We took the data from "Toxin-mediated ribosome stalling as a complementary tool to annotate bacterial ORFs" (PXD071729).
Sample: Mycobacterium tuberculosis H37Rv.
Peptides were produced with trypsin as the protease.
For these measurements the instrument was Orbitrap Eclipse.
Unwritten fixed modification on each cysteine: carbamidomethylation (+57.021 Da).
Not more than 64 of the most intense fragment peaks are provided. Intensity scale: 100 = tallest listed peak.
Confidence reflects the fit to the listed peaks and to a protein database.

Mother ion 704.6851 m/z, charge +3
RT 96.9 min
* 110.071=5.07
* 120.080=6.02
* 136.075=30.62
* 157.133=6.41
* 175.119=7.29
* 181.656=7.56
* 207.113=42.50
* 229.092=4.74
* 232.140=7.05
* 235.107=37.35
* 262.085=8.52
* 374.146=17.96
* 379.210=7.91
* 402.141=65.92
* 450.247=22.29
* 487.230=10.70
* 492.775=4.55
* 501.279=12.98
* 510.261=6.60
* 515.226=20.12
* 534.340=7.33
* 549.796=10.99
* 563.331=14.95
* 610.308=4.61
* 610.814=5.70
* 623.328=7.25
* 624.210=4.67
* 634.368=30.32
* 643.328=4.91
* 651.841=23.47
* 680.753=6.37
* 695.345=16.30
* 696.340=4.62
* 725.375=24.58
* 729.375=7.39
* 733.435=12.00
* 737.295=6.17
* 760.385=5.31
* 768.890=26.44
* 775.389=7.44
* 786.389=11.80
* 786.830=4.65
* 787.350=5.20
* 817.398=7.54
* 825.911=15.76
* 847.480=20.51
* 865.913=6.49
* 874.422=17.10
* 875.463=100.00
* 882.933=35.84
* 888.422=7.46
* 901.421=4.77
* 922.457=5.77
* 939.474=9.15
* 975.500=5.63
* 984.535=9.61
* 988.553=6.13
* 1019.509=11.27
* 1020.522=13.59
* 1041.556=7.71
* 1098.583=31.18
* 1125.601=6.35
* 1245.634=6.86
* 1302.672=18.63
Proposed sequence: YAINNSFGFGGHNVAIAFGR (0.99)
Calculated monoisotopic mass: 2111.0337 Da; Protein match: 3-oxoacyl-[acyl-carrier-protein] synthase 2 (kasB, P9WQD7); Location: 397-416; Organism: Mycobacterium tuberculosis; Precursor neutral mass: 2111.033 Da; Residues whose order the peaks leave open: Y1-A2
Fragment annotation: 175.119: y1 +R | 232.140: y2 +G | 379.210: y3 +F | 450.247: y4 +A | 563.331: y5 +I | 634.368: y6 +A | 733.435: y7 +V | 847.480: y8 +N | 984.535: y9 +H | 492.775: y9 2+ | 1041.556: y10 +G | 1098.583: y11 +G | 549.796: y11 2+ | 623.328: y12 2+ +F | 1302.672: y13 +G | 651.841: y13 2+ | 725.375: y14 2+ +F | 768.890: y15 2+ +S | 825.911: y16 2+ +N | 882.933: y17 2+ +N | 939.474: y18 2+ +I | 235.107: b2 +YA | 643.328: y13-NH3 2+ | 760.385: y15-NH3 2+ | 817.398: y16-NH3 2+ | 874.422: y17-NH3 2+ | 207.113: a2 | 229.092: int(NN) | 110.071: imm. H | 120.080: imm. F | 136.075: imm. Y